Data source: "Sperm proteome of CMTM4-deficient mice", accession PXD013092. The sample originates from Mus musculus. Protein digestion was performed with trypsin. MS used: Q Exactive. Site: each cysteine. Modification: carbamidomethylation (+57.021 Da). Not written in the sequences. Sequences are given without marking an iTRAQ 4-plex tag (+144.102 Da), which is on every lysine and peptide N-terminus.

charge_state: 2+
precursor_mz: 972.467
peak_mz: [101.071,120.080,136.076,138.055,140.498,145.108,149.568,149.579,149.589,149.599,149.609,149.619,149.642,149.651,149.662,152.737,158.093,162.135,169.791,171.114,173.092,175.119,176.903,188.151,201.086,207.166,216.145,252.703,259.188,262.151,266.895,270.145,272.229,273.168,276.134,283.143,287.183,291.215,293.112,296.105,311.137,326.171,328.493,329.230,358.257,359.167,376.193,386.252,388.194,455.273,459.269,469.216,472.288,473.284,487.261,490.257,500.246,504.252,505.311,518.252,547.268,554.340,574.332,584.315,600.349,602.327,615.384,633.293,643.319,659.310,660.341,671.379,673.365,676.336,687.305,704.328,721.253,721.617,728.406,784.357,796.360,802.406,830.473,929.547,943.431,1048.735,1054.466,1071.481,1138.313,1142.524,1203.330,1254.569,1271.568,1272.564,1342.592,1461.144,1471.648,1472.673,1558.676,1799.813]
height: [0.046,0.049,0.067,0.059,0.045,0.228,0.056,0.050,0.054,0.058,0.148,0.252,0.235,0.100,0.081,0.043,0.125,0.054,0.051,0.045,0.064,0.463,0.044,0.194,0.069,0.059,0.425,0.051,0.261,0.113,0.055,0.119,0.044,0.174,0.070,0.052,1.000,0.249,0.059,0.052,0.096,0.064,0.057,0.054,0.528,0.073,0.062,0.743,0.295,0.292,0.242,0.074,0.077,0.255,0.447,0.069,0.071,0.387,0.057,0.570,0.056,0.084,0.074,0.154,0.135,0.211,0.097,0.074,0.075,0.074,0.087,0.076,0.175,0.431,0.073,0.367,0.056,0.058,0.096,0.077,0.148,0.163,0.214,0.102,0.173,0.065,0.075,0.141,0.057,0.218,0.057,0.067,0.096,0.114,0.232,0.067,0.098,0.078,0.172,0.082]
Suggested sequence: AAVSEAEAQFYEQNSR, very strong
PTMs: only the fixed ones
Chemical formula: C80[13C]3H126N23[15N]O30
Theoretical neutral mass: 1942.9143 Da
Backbone bonds with an ion: 15 of 15
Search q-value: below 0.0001
Annotated peaks: 287.183 = b2 | 386.252 = b3 | 358.257 = a3 | 175.119 = y1 | 216.145 = b1 | 504.252 = y4 | 455.273 = b4-H2O | 259.188 = a2 | 473.284 = b4 | 1342.592 = y11 | 145.108 = whole tag | 1142.524 = y9 | 602.327 = b5 | 188.151 = a1 | 673.365 = b6 | 943.431 = y7 | 1558.676 = y13 | 802.406 = b7 | 584.315 = b5-H2O | 796.360 = y6 | 1071.481 = y8 | 158.093 = y1-NH3 | 1272.564 = y10 13C | 262.151 = y2 | 1471.648 = y12 | 1271.568 = y10 | 311.137 = internal-FY | 1054.466 = y8-NH3 | 574.332 = a5 | 633.293 = y5 | 359.167 = y3-NH3 | 276.134 = internal-QF | 201.086 = internal-EA | 136.076 = Imm-Y | 173.092 = internal-EA-CO | 376.193 = y3 | 293.112 = internal-YE | 283.143 = internal-FY-CO | 120.080 = Imm-F | 101.071 = Imm-Q | 171.114 = internal-AV